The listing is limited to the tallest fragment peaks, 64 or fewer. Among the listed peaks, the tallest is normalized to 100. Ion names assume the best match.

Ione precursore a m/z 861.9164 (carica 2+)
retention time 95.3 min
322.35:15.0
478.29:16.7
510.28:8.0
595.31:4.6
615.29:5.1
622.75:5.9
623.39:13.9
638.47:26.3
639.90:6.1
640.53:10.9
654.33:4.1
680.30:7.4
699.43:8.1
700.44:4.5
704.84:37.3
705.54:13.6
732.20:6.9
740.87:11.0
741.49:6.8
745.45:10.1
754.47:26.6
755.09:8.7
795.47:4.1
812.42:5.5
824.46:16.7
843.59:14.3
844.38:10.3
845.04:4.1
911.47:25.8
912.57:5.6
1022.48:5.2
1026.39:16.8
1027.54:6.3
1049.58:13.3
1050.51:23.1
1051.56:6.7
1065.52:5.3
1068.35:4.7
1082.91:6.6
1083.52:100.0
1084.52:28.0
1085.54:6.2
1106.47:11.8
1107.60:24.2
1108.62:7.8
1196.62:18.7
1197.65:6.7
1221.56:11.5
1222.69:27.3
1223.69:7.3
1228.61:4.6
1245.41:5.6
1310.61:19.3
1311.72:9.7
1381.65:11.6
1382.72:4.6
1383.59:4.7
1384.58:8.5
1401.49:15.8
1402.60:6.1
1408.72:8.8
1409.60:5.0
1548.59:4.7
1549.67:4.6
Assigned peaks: {"y2": 322.35, "y4": 478.29, "y5": 638.47, "y6": 824.46, "y7": 911.47, "y8": 1026.39, "y9": 1083.52, "y10": 1196.62, "y11": 1310.61, "y12": 1381.65, "y13++": 740.87, "b6": 640.53, "b8": 812.42, "b10": 1085.54, "y9-H2O": 1065.52, "b5-NH3": 510.28, "b6-NH3": 623.39, "b8-NH3": 795.47, "b11-NH3": 1228.61, "b13-H2O": 1383.59, "b13-NH3": 1384.58, "y7 M+1": 912.57, "y8 M+1": 1027.54, "y9 M+1": 1084.52, "y10 M+1": 1197.65, "y11 M+1": 1311.72, "y12 M+1": 1382.72}
Assignment: LEVANLGDSWC[Carbamidomethyl]GVFR (confidence 99%)
Mods: carbamidomethylation on C11
Chemical formula: C76H115N21O23S
Theoretical neutral mass: 1721.8195 Da
Precursor error: -0.8 ppm
Cleavages seen: 11 of 14
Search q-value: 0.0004
Taxon: Saccharomyces cerevisiae
Residues whose order the peaks leave open: L1-E2, G12-V13, F14-R15

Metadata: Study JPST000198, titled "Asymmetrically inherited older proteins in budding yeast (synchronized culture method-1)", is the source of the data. Origin (species): Saccharomyces cerevisiae. The study looks for older proteins that are asymmetrically kept by budding yeast mother cells during division. Cells were synchronized in G1 with alpha-factor mating pheromone, then grown through one cycle while newly made proteins were labelled with a stable isotope amino acid. Mother and daughter cells were then separated and analysed in three datasets, each split into fractions. Recorded for this sample: material: mother cells; treatment: alpha-factor synchronization; time: one cell cycle after G1 release; fraction: fraction 3. For digestion, trypsin was used. The spectra were recorded on LTQ Orbitrap. The fragment scans are low resolution (about ±0.5 m/z).